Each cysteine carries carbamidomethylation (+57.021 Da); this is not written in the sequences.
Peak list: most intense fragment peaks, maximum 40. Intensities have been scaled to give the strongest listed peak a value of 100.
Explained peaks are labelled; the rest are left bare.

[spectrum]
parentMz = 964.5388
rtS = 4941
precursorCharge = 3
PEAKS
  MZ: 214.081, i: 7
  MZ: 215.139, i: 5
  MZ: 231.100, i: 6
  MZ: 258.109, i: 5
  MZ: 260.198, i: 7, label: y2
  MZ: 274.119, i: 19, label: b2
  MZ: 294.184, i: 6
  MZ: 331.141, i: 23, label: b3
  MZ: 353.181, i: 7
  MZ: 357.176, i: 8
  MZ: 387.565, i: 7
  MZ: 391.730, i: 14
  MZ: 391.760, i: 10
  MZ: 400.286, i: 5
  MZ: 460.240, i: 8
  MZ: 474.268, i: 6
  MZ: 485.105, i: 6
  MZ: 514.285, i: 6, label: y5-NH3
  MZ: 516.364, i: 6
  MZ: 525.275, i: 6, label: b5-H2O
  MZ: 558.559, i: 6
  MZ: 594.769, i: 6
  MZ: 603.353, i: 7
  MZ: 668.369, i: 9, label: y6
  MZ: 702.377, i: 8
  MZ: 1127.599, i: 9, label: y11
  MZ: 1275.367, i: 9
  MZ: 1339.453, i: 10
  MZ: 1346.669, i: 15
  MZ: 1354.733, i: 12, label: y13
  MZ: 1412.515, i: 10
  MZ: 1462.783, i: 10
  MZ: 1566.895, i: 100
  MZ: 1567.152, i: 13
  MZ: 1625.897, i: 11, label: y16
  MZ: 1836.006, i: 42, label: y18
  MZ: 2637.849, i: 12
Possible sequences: {"SWGVLGITEIPLTGLVQSATVTHVGDLK": 0.90}
Mods: none
Elemental formula: C131H215N33O40
Monoisotopic mass: 2890.5804 Da
Cleavages seen: 8 of 27

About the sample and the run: The biological source of the sample is Schistosoma mansoni. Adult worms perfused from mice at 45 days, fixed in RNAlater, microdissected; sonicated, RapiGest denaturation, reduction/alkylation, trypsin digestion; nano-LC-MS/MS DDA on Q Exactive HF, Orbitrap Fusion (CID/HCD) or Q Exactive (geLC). Recorded for this sample: material: esophageal fragment; time: adult, 45 days after mouse infection. Digest: trypsin.